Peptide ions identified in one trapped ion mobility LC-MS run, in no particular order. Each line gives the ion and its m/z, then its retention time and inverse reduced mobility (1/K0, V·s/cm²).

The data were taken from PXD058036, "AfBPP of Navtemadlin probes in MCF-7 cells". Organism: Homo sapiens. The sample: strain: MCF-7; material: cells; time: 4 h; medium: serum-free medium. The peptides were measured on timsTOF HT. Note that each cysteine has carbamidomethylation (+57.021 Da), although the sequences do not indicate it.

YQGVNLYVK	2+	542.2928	9.4	0.899